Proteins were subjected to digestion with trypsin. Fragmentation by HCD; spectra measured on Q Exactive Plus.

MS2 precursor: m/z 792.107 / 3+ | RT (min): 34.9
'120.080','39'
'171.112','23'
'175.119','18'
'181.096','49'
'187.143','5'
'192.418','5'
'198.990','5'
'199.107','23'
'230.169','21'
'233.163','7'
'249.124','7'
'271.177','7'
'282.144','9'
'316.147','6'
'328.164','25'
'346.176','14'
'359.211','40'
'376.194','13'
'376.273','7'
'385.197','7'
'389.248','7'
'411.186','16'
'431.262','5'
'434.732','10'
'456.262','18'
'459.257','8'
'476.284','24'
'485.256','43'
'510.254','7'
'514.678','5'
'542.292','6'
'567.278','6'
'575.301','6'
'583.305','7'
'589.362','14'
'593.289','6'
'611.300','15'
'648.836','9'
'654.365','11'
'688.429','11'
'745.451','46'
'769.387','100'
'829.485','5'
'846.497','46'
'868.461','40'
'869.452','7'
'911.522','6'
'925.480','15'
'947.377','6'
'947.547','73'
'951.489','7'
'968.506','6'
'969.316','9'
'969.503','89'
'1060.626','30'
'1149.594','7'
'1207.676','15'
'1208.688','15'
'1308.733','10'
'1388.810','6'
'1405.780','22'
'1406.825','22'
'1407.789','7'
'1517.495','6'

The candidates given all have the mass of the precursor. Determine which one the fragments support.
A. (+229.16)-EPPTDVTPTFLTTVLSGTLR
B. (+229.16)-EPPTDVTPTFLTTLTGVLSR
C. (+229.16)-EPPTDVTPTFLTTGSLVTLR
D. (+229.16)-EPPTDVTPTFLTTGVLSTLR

Option D: (+229.16)-EPPTDVTPTFLTTGVLSTLR. b and y ions with a match: 14 for A, 13 for B, 15 for C and 17 for D.

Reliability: 99%
Assigned peaks:
| m/z | ion |
|---|---|
| 769.387 | b5 |
| 969.503 | b7 |
| 947.547 | y9 |
| 181.096 | internal PT-H2O |
| 846.497 | y8 |
| 745.451 | y7 |
| 868.461 | b6 |
| 359.211 | b1 |
| 120.080 | immonium F |
| 1060.626 | y10 |
| 328.164 | internal PTF-H2O |
| 476.284 | y4 |
| 171.112 | internal PT-CO |
| 199.107 | internal PT |
| 1405.780 | y13 |
| 230.169 | whole tag |
| 456.262 | b2 |
| 175.119 | y1 |
| 411.186 | internal PPTD |
| 611.300 | internal PPTDVT |
| 346.176 | internal PTF |
| 589.362 | y5 |
| 688.429 | y6 |
| 654.365 | b4 |
| 1308.733 | y12 |
| 459.257 | y4-NH3 |
| 951.489 | b7-H2O |
| 1149.594 | b9-H2O |
| 271.177 | y2-NH3 |
| 510.254 | internal PPTDV |
| 249.124 | internal TF |
| 389.248 | y3 |
| 316.147 | internal TDV |